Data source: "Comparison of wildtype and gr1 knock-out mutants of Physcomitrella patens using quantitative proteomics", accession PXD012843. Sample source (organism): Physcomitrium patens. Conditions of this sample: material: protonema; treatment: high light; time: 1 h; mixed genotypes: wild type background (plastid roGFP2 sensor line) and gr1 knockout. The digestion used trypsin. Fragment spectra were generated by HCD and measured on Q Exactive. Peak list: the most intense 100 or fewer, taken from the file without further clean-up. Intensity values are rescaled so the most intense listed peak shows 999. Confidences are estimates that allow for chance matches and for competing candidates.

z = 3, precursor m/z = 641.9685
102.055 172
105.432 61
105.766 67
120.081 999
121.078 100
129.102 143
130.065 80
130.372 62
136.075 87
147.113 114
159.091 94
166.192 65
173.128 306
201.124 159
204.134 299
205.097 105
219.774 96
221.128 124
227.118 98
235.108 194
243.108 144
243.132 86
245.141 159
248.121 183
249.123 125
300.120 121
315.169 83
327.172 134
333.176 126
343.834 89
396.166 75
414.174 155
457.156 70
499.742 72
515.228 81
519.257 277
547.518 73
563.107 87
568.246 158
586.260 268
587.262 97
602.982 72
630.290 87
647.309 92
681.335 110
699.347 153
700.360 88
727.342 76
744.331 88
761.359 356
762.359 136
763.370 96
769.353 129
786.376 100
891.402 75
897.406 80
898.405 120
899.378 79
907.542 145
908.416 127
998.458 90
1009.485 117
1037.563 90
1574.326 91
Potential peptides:
#1 EFHTAISETFNQWEGK (prob. 99%)
Modifications: none; Formula: C87H122N22O28; Error: +2.0 ppm; Matched intensity: 65%; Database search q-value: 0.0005; Protein: Hydroperoxide lyase (hpl, Q8L6G1); Organism: Physcomitrium patens; Order taken from the database: E1-H3
Fragment ions: 147.113 = y1 | 204.134 = y2 | 333.176 = y3 | 519.257 = y4 | 647.309 = y5 | 761.359 = y6 | 908.416 = y7 | 1009.485 = y8 | 414.174 = b3 | 515.228 = b4 | 586.260 = b5 | 699.347 = b6 | 786.376 = b7 | 129.102 = y1-H2O | 315.169 = y3-H2O | 630.290 = y5-NH3 | 744.331 = y6-NH3 | 891.402 = y7-NH3 | 396.166 = b3-H2O | 568.246 = b5-H2O | 681.335 = b6-H2O | 897.406 = b8-H2O | 998.458 = b9-H2O | 499.742 = b9-H2O²⁺ | 102.055 = a1 | 173.128 = int IS-CO | 201.124 = int IS | 221.128 = int TF-CO | 243.108 = int NQ | 249.123 = int TF | 120.081 = imm. F | 159.091 = imm. W | 587.262 = b5 isotope | 762.359 = y6 isotope